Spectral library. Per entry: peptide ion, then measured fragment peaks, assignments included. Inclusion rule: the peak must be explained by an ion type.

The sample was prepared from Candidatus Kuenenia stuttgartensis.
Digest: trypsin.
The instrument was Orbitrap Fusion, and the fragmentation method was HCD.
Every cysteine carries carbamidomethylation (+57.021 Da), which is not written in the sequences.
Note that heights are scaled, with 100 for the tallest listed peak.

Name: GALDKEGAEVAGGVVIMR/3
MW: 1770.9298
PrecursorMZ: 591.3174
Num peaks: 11
175.12 11 y1
419.25 15 y3
518.31 39 y4
614.32 9 b6
617.38 9 y5
674.40 28 y6
731.43 100 y7
742.38 13 b8
802.47 55 y8
871.42 61 b9
970.49 16 b10
Chance of being right: 0.99

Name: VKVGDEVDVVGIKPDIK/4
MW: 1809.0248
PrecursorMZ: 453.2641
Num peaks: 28
129.10 100 y1-H2O
130.09 16 y1-NH3
147.11 34 y1
187.11 43 VD-CO internal
213.09 9 PD internal
215.10 28 VD internal
228.17 10 b2
242.19 12 y2-H2O
256.17 6 VVG internal
260.20 73 y2
272.13 9 VGD internal
302.10 6 GDE internal
314.17 8 VDV internal
326.17 9 PDI internal
341.18 10 KPD internal
371.19 13 DVVG internal
385.74 9 y7²⁺
400.22 8 KVGD internal
401.17 15 VGDE internal
435.28 13 y8²⁺
472.28 43 y4
499.29 8 b5
542.33 11 y10²⁺
600.38 19 y5
628.33 24 b6
770.48 45 y7
842.43 16 b8
869.55 21 y8
Chance of being right: 0.99

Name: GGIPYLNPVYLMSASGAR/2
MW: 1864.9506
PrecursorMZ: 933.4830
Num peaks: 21
136.08 5 imm Y
228.14 5 b3
233.13 22 PY-CO internal
261.12 31 PY internal
374.21 18 IPY internal
460.26 10 a5
488.25 31 b5
548.28 7 y6
573.34 8 a6
601.34 6 b6
679.32 13 y7
698.35 5 b7-NH3
792.41 14 y8
819.92 12 y15²⁺
820.42 17 y15²⁺ M+1
955.47 18 y9
1054.54 5 y10
1151.59 100 y11
1265.64 43 y12
1378.72 14 y13
1638.84 6 y15
Chance of being right: 0.99

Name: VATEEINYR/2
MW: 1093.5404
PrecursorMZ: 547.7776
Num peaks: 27
143.12 39 a2
171.11 36 b2
173.09 5 AT internal
175.12 7 y1
203.10 17 TE-CO internal
213.09 7 TE-H2O internal
231.10 18 TE internal
254.15 4 b3-H2O
272.16 7 b3
338.18 7 y2
360.14 6 TEE internal
383.19 3 b4-H2O
435.20 5 y3-NH3
452.23 25 y3
453.72 9 y7-H2O²⁺
462.73 4 y7²⁺
489.24 24 y8-H2O²⁺
538.78 9 prec-H2O²⁺
565.31 41 y4
676.35 5 y5-H2O
694.36 80 y5
805.39 6 y6-H2O
823.40 52 y6
906.44 4 y7-H2O
924.45 100 y7
977.47 9 y8-H2O
995.48 42 y8
Chance of being right: 0.99